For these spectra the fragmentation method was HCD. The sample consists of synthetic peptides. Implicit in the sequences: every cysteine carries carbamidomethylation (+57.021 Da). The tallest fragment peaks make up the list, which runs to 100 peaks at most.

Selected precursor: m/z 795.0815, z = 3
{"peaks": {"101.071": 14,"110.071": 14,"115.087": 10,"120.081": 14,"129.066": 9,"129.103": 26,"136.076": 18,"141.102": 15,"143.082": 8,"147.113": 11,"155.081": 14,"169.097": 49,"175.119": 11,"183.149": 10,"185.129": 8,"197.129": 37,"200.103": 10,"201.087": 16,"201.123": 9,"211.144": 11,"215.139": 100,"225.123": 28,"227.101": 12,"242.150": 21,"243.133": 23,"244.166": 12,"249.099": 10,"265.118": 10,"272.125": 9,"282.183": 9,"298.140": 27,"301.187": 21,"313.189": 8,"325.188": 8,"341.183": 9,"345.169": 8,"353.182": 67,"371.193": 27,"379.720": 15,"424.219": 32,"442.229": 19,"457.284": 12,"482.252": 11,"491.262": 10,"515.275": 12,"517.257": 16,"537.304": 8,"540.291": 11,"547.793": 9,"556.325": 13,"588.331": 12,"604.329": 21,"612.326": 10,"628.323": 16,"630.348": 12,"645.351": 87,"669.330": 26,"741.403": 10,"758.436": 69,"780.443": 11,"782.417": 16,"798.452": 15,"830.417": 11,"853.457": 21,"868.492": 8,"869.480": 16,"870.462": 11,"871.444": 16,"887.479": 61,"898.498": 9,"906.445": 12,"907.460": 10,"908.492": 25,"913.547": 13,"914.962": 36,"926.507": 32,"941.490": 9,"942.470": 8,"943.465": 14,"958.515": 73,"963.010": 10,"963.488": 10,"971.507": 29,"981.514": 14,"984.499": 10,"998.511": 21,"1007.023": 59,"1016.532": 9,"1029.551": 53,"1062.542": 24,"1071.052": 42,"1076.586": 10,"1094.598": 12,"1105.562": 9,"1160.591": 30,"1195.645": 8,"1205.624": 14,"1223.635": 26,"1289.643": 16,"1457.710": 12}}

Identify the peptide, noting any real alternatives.
ELQALSRQPAEMAAELGMRGPK 99%

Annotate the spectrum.
147.113: y1, 244.166: y2, 301.187: y3, 457.284: y4, 588.331: y5, 645.351: y6, 758.436: y7, 379.720: y7^2, 887.479: y8, 958.515: y9, 1029.551: y10, 515.275: y10^2, 1160.591: y11, 1289.643: y12, 1457.710: y14, 871.444: y16^2, 914.962: y17^2, 971.507: y18^2, 1007.023: y19^2, 1071.052: y20^2, 243.133: b2, 371.193: b3, 442.229: b4, 798.452: b7, 926.507: b8, 1094.598: b10, 1223.635: b11, 612.326: b11^2, 129.103: y1-18, 628.323: y6-17, 741.403: y7-17, 870.462: y8-17, 941.490: y9-17, 906.445: y17-17^2, 998.511: y19-17^2, 1062.542: y20-17^2, 225.123: b2-18, 353.182: b3-18, 424.219: b4-18, 537.304: b5-18, 780.443: b7-18, 908.492: b8-18, 1076.586: b10-18, 1205.624: b11-18, 669.330: b12-17^2, 215.139: a2, 1195.645: a11, 115.087: int(AA-28), 141.102: int(PA-28), 143.082: int(AA), 155.081: int(GP), 169.097: int(PA), 185.129: int(AL), 200.103: int(QA), 201.087: int(AE), 201.123: int(LS), 242.150: int(LQ), 272.125: int(AAE), 298.140: int(PAE), 313.189: int(LQA), 345.169: int(GMR), 101.071: imm Q

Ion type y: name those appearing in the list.
y1, y2, y3, y4, y5, y6, y7, y8, y9, y10, y11, y12, y14, y16, y17, y18, y19 and y20.

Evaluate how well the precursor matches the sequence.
+3.3 ppm, based on a calculated m/z of 795.0789.

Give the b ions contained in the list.
b2, b3, b4, b7, b8, b10 and b11.

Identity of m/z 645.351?
What appears at m/z 645.351 is y6, namely the last 6 residues (GMRGPK), charge 1+.